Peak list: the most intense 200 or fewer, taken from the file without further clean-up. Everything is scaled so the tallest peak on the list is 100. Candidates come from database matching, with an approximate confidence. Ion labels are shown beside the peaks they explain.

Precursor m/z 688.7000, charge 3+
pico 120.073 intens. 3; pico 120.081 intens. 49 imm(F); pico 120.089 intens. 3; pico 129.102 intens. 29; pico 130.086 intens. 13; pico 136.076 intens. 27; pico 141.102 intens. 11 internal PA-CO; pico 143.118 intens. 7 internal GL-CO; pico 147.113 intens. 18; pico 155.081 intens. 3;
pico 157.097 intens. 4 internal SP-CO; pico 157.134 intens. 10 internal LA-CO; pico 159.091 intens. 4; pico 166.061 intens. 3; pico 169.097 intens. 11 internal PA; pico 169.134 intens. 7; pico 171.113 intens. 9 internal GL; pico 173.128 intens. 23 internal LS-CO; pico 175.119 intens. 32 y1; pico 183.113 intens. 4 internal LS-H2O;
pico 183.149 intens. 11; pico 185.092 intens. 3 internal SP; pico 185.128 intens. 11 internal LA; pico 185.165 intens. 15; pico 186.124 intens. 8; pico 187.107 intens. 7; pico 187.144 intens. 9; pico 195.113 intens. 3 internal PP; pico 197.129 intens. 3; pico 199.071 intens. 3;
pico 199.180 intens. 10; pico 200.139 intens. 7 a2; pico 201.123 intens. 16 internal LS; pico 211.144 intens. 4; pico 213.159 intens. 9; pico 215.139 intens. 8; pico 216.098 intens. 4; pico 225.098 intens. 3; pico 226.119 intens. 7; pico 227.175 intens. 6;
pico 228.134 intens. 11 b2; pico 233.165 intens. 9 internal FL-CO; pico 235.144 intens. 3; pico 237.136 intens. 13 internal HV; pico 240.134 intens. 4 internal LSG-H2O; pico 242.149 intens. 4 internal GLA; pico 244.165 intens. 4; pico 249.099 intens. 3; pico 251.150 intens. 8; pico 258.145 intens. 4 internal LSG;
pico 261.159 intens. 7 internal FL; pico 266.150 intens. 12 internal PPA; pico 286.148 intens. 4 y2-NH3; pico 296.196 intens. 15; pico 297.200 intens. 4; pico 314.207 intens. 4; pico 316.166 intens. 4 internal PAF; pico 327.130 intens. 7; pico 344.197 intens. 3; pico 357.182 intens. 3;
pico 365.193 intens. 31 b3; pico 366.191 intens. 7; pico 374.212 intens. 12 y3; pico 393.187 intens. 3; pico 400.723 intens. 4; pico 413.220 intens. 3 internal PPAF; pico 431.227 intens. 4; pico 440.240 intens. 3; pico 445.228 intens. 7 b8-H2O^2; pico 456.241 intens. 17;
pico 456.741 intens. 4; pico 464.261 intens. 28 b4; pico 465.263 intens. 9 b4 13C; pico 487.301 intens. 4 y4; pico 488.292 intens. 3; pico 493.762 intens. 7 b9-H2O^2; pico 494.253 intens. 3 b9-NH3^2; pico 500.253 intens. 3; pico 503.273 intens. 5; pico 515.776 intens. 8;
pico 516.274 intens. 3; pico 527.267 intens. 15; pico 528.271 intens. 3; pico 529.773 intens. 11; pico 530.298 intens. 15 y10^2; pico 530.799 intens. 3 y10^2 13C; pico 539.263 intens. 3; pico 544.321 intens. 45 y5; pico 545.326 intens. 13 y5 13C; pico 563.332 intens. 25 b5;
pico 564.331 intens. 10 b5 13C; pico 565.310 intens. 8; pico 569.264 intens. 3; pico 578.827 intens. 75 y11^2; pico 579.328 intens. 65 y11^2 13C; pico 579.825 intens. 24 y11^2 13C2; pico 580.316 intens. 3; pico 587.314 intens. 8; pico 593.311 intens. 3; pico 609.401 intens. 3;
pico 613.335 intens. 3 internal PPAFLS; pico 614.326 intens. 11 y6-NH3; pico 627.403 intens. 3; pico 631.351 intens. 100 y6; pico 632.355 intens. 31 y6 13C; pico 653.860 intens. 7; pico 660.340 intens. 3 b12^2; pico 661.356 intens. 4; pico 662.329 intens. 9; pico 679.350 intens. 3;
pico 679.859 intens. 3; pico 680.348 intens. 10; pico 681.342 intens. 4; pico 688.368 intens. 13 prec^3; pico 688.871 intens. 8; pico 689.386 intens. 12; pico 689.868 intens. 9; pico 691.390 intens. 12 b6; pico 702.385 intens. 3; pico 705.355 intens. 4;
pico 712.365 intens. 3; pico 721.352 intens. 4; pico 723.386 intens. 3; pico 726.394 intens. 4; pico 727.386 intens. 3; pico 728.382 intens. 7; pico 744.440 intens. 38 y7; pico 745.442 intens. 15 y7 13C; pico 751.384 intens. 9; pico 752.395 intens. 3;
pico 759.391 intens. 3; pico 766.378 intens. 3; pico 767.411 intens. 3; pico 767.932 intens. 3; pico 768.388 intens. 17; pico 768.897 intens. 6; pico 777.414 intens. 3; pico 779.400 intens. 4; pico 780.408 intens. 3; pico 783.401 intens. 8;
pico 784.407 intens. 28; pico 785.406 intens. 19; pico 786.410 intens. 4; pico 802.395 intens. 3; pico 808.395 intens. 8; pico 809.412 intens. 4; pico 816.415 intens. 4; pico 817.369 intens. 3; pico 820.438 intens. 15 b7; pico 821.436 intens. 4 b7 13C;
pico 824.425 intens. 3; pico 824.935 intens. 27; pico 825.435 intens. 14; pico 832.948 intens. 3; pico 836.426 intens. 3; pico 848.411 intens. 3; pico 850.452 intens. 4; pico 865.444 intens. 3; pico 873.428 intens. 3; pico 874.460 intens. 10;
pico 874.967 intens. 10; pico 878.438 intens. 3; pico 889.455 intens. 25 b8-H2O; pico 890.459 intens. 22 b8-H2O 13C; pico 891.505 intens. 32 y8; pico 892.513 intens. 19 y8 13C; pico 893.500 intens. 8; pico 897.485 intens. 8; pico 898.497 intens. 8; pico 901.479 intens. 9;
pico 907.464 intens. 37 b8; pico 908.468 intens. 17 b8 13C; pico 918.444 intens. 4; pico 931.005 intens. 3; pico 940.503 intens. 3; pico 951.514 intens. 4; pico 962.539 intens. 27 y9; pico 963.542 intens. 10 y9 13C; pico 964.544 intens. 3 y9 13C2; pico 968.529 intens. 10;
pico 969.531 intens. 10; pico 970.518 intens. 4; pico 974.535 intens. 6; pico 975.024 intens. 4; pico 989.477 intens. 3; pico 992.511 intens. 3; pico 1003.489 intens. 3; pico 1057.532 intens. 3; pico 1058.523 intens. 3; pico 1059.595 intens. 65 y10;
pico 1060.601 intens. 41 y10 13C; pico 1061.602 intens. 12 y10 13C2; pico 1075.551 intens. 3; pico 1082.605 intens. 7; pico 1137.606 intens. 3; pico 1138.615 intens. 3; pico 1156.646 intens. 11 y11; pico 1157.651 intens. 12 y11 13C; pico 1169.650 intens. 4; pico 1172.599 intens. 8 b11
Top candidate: VQHVVQESPPAFLSGLAQR with an M+1 precursor
How sure: 90%
Modifications: none | Cleavages seen: 16 of 18 | Source protein: General transcription and DNA repair factor IIH helicase subunit XPD (ERCC2, P18074) | Observed mass: 2063.078 Da (M+1 peak) | Stretches of unproven order: V1-Q2, A17-Q18

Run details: The biological source of the sample is Homo sapiens. Conditions of this sample: run type: fraction series; strain: HEK293; material: cells; dose: 250 µg peptide; fraction: 06. Proteins were digested with trypsin. Fragmented by HCD.